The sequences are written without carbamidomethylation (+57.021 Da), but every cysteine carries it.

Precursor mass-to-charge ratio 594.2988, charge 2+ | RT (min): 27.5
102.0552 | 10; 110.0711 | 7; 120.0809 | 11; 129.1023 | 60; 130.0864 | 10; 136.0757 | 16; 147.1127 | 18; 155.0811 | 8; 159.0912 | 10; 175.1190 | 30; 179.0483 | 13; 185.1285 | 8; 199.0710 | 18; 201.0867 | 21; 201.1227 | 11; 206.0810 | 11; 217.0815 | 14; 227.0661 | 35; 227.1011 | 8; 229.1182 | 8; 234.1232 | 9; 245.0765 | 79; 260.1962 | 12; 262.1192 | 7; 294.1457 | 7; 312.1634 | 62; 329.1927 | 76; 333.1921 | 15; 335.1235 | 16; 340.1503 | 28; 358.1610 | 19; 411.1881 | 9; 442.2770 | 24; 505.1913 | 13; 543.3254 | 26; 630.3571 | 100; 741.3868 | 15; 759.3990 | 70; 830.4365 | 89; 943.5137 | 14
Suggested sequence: EDIAESTLPGR (prob. 0.99)
PTMs: none | Formula: C49H82N14O20 | Theoretical neutral mass: 1186.5830 Da | Mass error: +0.1 ppm | Intensity explained: 74% | Bonds covered: 8 of 10 | Neutral mass: 1186.583 Da | Residues whose order the peaks leave open: E1-D2, P9-G10
Annotation:
102.0552 | 10 [a1]; 110.0711 | 7 [unknown]; 120.0809 | 11 [unknown]; 129.1023 | 60 [unknown]; 130.0864 | 10 [unknown]; 136.0757 | 16 [unknown]; 147.1127 | 18 [unknown]; 155.0811 | 8 [int PG]; 159.0912 | 10 [unknown]; 175.1190 | 30 [y1]; 179.0483 | 13 [unknown]; 185.1285 | 8 [int IA]; 199.0710 | 18 [unknown]; 201.0867 | 21 [int AE]; 201.1227 | 11 [int DI-CO]; 206.0810 | 11 [unknown]; 217.0815 | 14 [a2]; 227.0661 | 35 [b2-H2O]; 227.1011 | 8 [unknown]; 229.1182 | 8 [int DI]; 234.1232 | 9 [unknown]; 245.0765 | 79 [b2]; 260.1962 | 12 [unknown]; 262.1192 | 7 [unknown]; 294.1457 | 7 [unknown]; 312.1634 | 62 [y3-NH3]; 329.1927 | 76 [y3]; 333.1921 | 15 [unknown]; 335.1235 | 16 [unknown]; 340.1503 | 28 [b3-H2O]; 358.1610 | 19 [b3]; 411.1881 | 9 [b4-H2O]; 442.2770 | 24 [y4]; 505.1913 | 13 [unknown]; 543.3254 | 26 [y5]; 630.3571 | 100 [y6]; 741.3868 | 15 [y7-H2O]; 759.3990 | 70 [y7]; 830.4365 | 89 [y8]; 943.5137 | 14 [y9]

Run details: Recorded for this sample: run type: standard. The experiment used HCD for fragmentation. Origin: chemical peptide synthesis.